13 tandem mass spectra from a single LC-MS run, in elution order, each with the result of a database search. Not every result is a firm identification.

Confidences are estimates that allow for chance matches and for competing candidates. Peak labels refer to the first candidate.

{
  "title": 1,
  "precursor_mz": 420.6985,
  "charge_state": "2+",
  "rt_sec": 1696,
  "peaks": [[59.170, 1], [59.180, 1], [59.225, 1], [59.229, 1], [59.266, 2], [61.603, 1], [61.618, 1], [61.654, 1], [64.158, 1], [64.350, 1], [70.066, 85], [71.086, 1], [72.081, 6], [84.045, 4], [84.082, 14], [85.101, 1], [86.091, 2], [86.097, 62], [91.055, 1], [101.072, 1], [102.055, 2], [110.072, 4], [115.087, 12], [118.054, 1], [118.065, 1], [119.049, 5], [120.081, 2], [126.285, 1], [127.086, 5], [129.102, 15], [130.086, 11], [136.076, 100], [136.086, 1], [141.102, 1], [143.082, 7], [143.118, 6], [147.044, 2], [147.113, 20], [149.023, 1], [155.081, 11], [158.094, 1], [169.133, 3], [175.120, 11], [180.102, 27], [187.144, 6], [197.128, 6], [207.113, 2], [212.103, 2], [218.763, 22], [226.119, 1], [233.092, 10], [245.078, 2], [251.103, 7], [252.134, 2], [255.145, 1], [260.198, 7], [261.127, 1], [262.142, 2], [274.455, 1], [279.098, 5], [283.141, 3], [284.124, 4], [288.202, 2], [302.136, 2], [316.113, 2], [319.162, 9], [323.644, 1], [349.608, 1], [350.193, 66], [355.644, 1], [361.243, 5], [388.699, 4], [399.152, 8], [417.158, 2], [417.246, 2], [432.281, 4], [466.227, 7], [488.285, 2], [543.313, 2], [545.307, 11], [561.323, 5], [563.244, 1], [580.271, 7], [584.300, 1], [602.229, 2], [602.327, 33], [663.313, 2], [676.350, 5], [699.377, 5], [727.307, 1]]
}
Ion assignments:
y1 147.113
y2 262.142
y3 319.162
y4 466.227
y5 580.271
y6 727.307
b2 261.127
y1-H2O 129.102
y1-NH3 130.086
y3-NH3 302.136
y5-NH3 563.244
y6-CH4SO 663.313
y6-NH3++ 355.644
b2-CH4SO 197.128
parent-CH4SO++ 388.699
immonium K-NH3 84.082
immonium L/I 86.097
immonium F 120.081
Likeliest peptide: LM(+15.99)NFGDK (95%)

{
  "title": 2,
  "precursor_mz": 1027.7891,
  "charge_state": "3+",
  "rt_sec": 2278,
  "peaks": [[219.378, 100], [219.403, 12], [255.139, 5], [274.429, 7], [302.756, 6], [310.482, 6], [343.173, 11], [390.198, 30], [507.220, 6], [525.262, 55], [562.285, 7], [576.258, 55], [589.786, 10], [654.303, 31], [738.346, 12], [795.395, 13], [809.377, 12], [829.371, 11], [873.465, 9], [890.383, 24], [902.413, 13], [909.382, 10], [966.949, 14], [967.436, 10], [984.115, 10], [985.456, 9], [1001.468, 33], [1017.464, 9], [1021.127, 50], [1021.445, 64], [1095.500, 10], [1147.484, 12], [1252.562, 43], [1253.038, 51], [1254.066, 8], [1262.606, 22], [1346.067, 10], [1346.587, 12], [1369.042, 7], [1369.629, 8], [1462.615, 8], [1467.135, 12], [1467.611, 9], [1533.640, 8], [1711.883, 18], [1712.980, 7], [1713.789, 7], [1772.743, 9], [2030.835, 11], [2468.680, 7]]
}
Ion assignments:
y4 390.198
y6 576.258
y10 890.383
y13 1147.484
y16 1462.615
y17 1533.640
y20 1772.743
y22 2030.835
b3 343.173
b10++ 525.262
b11++ 589.786
b12++ 654.303
b14++ 738.346
b16++ 809.377
b18++ 902.413
b19++ 966.949
b22++ 1095.500
b26++ 1252.562
b31++ 1467.135
b17-NH3++ 829.371
parent-H2O+++ 1021.127
parent-NH3+++ 1021.445
Likeliest peptide: EGRPPRPSGDEEPAAAGEEGAEGAADGEGGEK picked at isotope +2 (90%)

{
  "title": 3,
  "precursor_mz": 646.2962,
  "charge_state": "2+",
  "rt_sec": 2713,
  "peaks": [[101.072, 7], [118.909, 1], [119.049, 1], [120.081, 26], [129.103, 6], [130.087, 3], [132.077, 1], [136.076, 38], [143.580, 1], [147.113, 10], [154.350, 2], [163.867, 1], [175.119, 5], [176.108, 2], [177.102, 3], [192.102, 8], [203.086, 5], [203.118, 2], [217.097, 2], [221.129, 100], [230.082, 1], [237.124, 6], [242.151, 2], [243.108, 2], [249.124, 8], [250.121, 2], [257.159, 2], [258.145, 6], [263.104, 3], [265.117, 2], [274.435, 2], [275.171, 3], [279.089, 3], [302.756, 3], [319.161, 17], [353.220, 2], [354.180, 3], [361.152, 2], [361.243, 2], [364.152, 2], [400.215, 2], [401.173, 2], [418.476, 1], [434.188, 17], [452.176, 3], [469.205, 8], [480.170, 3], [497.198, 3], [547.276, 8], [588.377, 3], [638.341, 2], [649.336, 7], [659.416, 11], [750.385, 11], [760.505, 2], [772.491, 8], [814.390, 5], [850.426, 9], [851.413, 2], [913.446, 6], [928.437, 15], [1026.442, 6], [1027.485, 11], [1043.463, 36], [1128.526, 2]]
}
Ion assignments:
y1 147.113
y3 319.161
y4 434.188
y5 547.276
y8 814.390
y9 928.437
y10 1043.463
b2 249.124
b3 364.152
y1-H2O 129.103
y1-NH3 130.087
y10-NH3 1026.442
a2 221.129
internal-FD 263.104
immonium F 120.081
Likeliest peptide: TFDND(-18.01)GLIDGDK (85%)

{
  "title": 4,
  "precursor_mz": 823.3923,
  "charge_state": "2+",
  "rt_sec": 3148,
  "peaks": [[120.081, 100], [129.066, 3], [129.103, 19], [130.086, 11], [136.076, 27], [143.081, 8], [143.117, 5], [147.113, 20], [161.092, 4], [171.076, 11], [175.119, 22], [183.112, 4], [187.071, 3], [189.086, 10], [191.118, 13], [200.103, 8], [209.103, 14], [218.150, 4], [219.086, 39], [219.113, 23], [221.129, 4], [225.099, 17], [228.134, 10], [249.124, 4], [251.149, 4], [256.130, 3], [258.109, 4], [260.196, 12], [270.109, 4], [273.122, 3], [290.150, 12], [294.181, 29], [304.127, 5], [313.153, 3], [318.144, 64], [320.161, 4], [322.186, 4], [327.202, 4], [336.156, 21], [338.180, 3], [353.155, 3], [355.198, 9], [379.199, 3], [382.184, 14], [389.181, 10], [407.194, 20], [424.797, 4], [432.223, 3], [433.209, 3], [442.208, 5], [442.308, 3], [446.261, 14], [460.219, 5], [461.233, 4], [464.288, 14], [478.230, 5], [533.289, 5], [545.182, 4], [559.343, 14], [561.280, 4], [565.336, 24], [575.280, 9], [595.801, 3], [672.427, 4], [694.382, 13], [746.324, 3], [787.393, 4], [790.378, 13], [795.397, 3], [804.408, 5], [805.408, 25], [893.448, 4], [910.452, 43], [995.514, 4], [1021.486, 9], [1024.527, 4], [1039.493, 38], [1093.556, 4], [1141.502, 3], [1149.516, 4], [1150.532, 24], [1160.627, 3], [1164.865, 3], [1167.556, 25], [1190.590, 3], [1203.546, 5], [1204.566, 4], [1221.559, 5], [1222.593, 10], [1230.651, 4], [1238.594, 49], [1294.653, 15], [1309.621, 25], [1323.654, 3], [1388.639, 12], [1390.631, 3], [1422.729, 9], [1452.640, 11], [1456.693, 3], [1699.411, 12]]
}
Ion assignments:
y1 147.113
y2 294.181
y4 464.288
y5 565.336
y6 694.382
y8 910.452
y9 1039.493
y10 1167.556
y11 1238.594
y12 1309.621
y13 1456.693
b2 189.086
b3 336.156
b4 407.194
b5 478.230
y1-H2O 129.103
y1-NH3 130.086
y7-H2O 805.408
y9-H2O 1021.486
y10-NH3 1150.532
y10-H2O++ 575.280
y11-NH3 1221.559
b2-H2O 171.076
b3-H2O 318.144
b4-H2O 389.181
b5-H2O 460.219
a2 161.092
a4 379.199
internal-AA 143.081
internal-FA-CO 191.118
internal-AQ 200.103
internal-FA 219.113
internal-TF-CO 221.129
internal-TF 249.124
internal-QE 258.109
internal-FAA 290.150
internal-TFA 320.161
immonium F 120.081
Likeliest peptide: STFAAQESEETGIFK picked at isotope +1 (99%)

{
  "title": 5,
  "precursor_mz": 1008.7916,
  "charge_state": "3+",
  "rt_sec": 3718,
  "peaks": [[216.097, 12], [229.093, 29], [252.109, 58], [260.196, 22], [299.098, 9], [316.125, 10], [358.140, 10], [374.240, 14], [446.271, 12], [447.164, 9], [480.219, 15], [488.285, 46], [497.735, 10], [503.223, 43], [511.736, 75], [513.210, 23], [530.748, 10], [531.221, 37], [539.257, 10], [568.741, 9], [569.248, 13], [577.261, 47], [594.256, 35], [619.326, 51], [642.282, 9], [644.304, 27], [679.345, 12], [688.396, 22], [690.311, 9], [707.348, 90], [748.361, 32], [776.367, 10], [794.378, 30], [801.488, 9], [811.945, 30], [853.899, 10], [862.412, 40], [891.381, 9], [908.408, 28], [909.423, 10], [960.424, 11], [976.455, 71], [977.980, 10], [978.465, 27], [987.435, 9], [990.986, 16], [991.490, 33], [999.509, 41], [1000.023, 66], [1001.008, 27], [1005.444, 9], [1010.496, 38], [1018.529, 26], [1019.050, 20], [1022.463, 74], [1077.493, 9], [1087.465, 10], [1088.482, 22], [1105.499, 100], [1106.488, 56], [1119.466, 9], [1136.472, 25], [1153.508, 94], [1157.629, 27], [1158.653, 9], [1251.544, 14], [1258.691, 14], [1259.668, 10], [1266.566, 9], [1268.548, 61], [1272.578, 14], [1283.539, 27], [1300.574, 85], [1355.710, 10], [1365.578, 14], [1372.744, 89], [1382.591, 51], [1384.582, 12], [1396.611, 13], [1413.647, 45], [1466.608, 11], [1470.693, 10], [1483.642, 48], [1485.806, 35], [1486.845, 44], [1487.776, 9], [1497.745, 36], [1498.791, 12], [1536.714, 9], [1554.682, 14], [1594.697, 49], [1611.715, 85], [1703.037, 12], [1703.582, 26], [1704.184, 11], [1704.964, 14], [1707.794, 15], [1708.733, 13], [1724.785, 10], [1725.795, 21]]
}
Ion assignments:
y2 260.196
y3 374.240
y4 488.285
y5 619.326
y6 748.361
y7 862.412
y8 976.455
y9 1105.499
y10 1268.548
y11 1382.591
y12 1483.642
y13 1554.682
y14 1611.715
y15 1724.785
b2 252.109
b4 480.219
b5 594.256
b6 707.348
b7 794.378
b8 908.408
b9 1022.463
b9++ 511.736
b10 1153.508
b10++ 577.261
b11 1300.574
b12 1413.647
b13 1470.693
b17++ 960.424
y9-H2O 1087.465
y9-NH3 1088.482
y10-NH3 1251.544
y11-NH3 1365.578
y12-NH3 1466.608
y14-NH3 1594.697
y15-NH3 1707.794
y15-H2O++ 853.899
b6-NH3 690.311
b7-H2O 776.367
b8-NH3 891.381
b9-NH3 1005.444
b9-NH3++ 503.223
b10-NH3 1136.472
b10-NH3++ 568.741
b11-NH3 1283.539
b11-NH3++ 642.282
b12-NH3 1396.611
a11 1272.578
internal-TN 216.097
internal-NN 229.093
internal-SNN 316.125
internal-SNNM 447.164
Likeliest peptide: GH(+57.02)LDNISNNMFIGATNYENNEMNNIK (60%); else (+57.02)-GHLDNISNNMFIGATNYENNEMNNIK (10%)
These differ only in where the modification sits.

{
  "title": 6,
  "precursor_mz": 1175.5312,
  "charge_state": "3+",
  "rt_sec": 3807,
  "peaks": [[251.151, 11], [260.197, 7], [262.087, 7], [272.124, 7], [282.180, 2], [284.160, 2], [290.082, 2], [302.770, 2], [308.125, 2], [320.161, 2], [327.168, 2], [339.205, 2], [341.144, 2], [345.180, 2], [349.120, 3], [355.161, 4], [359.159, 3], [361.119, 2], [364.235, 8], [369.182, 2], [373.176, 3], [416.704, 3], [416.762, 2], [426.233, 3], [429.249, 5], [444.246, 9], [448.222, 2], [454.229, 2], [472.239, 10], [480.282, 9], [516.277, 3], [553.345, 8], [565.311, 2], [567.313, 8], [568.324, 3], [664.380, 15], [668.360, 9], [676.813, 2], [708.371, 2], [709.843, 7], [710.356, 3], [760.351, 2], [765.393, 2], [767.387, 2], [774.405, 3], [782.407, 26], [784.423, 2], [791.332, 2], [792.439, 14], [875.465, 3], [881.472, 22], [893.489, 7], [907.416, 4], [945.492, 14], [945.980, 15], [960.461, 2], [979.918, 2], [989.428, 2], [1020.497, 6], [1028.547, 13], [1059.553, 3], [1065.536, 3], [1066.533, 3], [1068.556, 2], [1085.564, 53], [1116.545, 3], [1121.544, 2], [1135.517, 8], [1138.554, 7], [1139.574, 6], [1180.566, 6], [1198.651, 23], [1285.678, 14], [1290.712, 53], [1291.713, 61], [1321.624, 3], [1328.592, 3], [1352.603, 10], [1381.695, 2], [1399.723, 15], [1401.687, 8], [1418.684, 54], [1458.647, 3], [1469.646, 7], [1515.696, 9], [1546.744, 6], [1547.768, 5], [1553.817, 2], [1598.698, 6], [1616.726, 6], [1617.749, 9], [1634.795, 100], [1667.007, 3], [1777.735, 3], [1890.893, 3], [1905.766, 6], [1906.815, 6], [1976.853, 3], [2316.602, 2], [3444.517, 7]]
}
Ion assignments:
y2 260.197
y4 480.282
y5 567.313
y5++ 284.160
y6 668.360
y7 782.407
y8 881.472
y9 1028.547
y10 1085.564
y11 1198.651
y12 1285.678
y13 1399.723
y14 1546.744
b2 251.151
b3 364.235
b5 565.311
b6 664.380
b7 792.439
b8 893.489
b10 1065.536
b11 1180.566
b13 1352.603
b13++ 676.813
b14 1515.696
b15 1616.726
b17 1905.766
b18 1976.853
y7-NH3 765.393
y10-NH3 1068.556
y13-H2O 1381.695
b8-H2O 875.465
b15-H2O 1598.698
b18-H2O++ 979.918
b27-H2O++ 1469.646
internal-SGY 308.125
internal-M(+15.99)NS 349.120
internal-C(+57.02)EA 361.119
b10 isotope 1066.533
Likeliest peptide: LHISNVQTGDDGDYTC(+57.02)EAM(+15.99)NSLGFVNTSGYLK picked at isotope +2 (99%)

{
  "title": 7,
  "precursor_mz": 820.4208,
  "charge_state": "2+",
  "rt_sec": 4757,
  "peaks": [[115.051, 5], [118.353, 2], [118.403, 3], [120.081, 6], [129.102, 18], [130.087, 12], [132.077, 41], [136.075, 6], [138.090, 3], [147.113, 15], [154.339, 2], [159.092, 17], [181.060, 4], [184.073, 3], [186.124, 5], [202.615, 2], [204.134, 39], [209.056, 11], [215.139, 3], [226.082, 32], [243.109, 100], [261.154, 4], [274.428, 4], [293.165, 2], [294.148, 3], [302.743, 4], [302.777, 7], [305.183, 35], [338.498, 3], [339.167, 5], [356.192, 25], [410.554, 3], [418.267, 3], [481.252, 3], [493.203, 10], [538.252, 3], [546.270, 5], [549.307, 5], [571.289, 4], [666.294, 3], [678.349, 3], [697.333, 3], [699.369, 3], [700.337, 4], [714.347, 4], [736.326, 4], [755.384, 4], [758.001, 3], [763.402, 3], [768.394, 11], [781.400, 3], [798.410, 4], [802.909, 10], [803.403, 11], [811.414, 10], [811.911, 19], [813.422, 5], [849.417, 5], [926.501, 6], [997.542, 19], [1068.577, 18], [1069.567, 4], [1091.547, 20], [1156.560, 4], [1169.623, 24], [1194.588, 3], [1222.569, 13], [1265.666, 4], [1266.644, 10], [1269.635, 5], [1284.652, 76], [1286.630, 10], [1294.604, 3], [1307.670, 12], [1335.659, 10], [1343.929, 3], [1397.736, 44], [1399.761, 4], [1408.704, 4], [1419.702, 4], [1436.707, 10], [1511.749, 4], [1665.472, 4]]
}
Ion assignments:
y1 147.113
y2 204.134
y3 305.183
y4 418.267
y5 549.307
y6 700.337
y7 813.422
y8 926.501
y9 997.542
y10 1068.577
y11 1169.623
y12 1284.652
y13 1397.736
y13++ 699.369
y14++ 763.402
b2 243.109
b3 356.192
b7 714.347
b10 1091.547
b11 1222.569
b12 1335.659
b13 1436.707
y1-H2O 129.102
y1-NH3 130.087
y2-H2O 186.124
y12-H2O 1266.644
b2-NH3 226.082
b3-NH3 339.167
a11 1194.588
a12 1307.670
parent-H2O++ 811.414
parent-NH3++ 811.911
internal-LT 215.139
Likeliest peptide: NQIDTAALIEMLTGK, carrying a sodium ion in place of a proton (+21.982 Da) at an undetermined site (90%)

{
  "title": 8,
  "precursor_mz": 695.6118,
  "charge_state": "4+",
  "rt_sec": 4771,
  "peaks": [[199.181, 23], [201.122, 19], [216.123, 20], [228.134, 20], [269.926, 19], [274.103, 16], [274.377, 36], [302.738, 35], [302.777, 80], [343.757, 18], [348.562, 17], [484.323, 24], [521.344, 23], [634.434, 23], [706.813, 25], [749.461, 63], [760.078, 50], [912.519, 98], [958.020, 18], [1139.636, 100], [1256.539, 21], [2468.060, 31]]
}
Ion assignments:
y4 521.344
y5 634.434
y6 749.461
y7 912.519
y9 1139.636
b14++ 706.813
internal-VQ 228.134
Likeliest peptide: VGLGGDGEDTHVQM(+15.99)LLNLYDLFVKK picked at isotope +2 (90%)

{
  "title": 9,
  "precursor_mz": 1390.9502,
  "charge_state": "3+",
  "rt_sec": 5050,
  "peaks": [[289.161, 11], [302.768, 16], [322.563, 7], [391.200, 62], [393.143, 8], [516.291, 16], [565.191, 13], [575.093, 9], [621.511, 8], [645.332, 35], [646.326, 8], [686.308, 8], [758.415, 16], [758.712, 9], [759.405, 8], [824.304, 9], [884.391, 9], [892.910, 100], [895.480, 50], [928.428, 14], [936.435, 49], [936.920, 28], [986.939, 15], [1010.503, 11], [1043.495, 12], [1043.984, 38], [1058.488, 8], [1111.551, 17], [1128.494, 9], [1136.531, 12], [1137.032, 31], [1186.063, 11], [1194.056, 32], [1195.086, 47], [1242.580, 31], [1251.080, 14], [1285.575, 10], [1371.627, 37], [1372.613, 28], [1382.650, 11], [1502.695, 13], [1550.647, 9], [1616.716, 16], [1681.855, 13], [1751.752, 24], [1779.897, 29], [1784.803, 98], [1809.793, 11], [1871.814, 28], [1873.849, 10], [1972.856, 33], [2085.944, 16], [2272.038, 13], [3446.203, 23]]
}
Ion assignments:
y2 289.161
y4 516.291
y5 645.332
y6 758.415
y7 895.480
y8 1010.503
y9 1111.551
y10 1242.580
y11 1371.627
y11++ 686.308
y12 1502.695
y13 1616.716
y15 1784.803
y15++ 892.910
y16 1871.814
y16++ 936.435
y17 1972.856
y17++ 986.939
y18 2085.944
y18++ 1043.495
y19 2272.038
y19++ 1136.531
y20++ 1194.056
b3 391.200
y15-NH3++ 884.391
b7-NH3 824.304
internal-NYD 393.143
y19++ isotope 1137.032
Likeliest peptide: YINYDGDIDDEEEVLDWLTSPANMEMTDHIEQVNR picked at isotope +1 (99%)

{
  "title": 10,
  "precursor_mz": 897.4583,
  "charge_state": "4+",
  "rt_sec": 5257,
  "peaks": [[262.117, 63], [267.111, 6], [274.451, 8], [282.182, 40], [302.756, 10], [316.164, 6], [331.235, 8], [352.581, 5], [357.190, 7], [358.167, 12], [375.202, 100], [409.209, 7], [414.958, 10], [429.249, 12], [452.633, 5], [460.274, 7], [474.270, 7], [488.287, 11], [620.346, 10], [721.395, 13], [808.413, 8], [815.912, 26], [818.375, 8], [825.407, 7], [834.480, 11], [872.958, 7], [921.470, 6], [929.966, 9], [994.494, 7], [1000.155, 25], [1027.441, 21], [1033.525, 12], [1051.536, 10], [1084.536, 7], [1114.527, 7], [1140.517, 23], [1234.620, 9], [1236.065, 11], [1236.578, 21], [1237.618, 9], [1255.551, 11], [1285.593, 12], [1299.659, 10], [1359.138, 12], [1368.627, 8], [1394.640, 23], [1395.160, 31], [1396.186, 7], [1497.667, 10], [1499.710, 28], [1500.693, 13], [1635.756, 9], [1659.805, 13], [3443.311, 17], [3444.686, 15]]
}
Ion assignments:
y3 331.235
y4 460.274
y8 1027.441
y9 1140.517
y10 1255.551
y11 1368.627
y12 1497.667
y18++ 1114.527
y20++ 1236.065
y21++ 1285.593
y22++ 1359.138
y23++ 1394.640
y25++ 1499.710
y25+++ 1000.155
b2 262.117
b3 375.202
b4 488.287
b3-H2O 357.190
internal-PIA 282.182
internal-PIAF 429.249
Likeliest peptide: NFILVPIAFVNEHIETLHELDIEYC(+57.02)DELAK picked at isotope +2 (99%)

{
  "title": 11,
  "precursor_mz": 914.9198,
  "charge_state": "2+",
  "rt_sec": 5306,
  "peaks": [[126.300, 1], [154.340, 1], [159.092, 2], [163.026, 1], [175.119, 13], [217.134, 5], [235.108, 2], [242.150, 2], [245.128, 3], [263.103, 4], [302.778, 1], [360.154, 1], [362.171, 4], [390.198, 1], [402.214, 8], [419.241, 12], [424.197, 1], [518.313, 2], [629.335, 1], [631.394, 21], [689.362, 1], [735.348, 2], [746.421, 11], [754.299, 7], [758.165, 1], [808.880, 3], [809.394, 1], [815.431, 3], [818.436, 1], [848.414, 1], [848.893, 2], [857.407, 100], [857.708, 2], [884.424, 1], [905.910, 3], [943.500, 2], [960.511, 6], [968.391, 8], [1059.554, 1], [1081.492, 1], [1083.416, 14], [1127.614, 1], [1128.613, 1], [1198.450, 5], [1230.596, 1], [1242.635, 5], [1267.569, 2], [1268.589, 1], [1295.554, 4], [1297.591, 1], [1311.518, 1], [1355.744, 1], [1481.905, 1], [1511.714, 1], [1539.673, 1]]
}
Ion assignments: no assignments
Likeliest peptide: unidentified

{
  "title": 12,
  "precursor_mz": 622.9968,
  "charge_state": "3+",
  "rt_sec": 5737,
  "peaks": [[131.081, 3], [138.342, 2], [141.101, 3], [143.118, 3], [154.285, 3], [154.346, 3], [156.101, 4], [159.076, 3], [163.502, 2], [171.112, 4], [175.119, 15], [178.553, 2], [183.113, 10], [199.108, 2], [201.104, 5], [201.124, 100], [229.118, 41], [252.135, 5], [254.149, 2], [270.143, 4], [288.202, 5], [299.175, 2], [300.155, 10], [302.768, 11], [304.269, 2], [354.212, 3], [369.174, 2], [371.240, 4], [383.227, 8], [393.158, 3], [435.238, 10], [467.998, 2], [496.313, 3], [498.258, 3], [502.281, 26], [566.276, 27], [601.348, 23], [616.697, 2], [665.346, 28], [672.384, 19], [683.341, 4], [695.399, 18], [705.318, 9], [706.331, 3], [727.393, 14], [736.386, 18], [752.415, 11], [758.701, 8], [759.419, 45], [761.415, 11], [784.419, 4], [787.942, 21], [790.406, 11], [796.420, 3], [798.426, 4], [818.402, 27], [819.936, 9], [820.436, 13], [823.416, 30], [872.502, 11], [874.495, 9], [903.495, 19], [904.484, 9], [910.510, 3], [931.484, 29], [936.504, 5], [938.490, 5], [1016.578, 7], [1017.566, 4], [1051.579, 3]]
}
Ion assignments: no assignments
Likeliest peptide: unidentified

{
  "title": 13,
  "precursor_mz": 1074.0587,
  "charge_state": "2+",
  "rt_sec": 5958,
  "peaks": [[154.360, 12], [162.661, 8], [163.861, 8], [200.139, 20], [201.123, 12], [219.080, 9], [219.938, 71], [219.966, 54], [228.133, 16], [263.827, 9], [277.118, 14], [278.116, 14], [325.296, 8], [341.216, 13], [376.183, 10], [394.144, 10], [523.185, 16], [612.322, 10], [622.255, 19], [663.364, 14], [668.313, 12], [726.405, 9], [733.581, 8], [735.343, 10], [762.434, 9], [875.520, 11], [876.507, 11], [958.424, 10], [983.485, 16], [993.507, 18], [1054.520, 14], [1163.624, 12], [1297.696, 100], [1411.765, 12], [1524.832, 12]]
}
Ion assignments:
y12 1297.696
y14++ 762.434
b3 394.144
b4 523.185
b5 622.255
b6 735.343
a2 219.080
internal-PAMQAI 612.322
Likeliest peptide: DMFEVLLPAMQAILEEAPK picked at isotope +2 (75%)

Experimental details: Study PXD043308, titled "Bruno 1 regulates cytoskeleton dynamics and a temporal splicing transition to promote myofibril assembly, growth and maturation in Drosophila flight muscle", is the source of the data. In terms of species, the sample is from Drosophila melanogaster. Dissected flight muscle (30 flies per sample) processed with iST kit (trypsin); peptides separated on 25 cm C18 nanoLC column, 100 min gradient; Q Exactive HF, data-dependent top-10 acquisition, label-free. Proteolytic enzyme: trypsin. For these measurements the instrument was Q Exactive HF and fragmentation was done by HCD.